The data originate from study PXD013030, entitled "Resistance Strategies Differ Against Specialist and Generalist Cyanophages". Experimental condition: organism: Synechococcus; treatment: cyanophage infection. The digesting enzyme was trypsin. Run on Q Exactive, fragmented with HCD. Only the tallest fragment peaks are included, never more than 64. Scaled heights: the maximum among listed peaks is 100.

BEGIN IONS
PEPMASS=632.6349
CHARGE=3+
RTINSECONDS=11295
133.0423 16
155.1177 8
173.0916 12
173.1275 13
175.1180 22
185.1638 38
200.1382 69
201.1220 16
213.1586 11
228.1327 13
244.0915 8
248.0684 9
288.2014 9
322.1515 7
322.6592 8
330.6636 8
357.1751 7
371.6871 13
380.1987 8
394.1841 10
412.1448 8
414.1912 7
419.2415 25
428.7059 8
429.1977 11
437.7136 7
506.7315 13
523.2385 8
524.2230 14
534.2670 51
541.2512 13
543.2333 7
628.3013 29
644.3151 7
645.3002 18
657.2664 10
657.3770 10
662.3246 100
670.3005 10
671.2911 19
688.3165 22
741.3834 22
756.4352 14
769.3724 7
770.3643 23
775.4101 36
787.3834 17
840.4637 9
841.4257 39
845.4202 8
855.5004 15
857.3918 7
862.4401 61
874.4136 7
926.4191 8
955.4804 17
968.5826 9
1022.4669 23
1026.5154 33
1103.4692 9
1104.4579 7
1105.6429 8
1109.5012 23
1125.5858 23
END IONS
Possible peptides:
1) QQHFFVSC(+57.02)SLQDMIR: 0.65
2) QQHFFVSC(+57.02)SLQDMLR: 0.35
The I/L forms fit the peaks equally well.
Neutral mass: 1894.883 Da
Ions assigned under the best match: [(133.0423, "imm(C(cam))"), (173.1275, "internal SL-CO"), (175.1180, "y1"), (201.1220, "internal SL"), (244.0915, "internal QD"), (248.0684, "internal SC(+57.02)"), (288.2014, "y2"), (322.6592, "y5-H2O^2"), (357.1751, "internal LQD"), (394.1841, "b3"), (419.2415, "y3"), (428.7059, "b7-H2O^2"), (429.1977, "b7-NH3^2"), (437.7136, "b7^2"), (523.2385, "b4-H2O"), (524.2230, "b4-NH3"), (534.2670, "y4"), (541.2512, "b4"), (644.3151, "y5-H2O"), (645.3002, "y5-NH3"), (662.3246, "y5"), (670.3005, "b5-H2O"), (671.2911, "b5-NH3"), (688.3165, "b5"), (769.3724, "b6-H2O"), (770.3643, "b6-NH3"), (775.4101, "y6"), (787.3834, "b6"), (845.4202, "y7-NH3"), (857.3918, "b7-NH3"), (862.4401, "y7"), (874.4136, "b7"), (1022.4669, "y8"), (1103.4692, "b9-H2O"), (1104.4579, "b9-NH3"), (1109.5012, "y9")]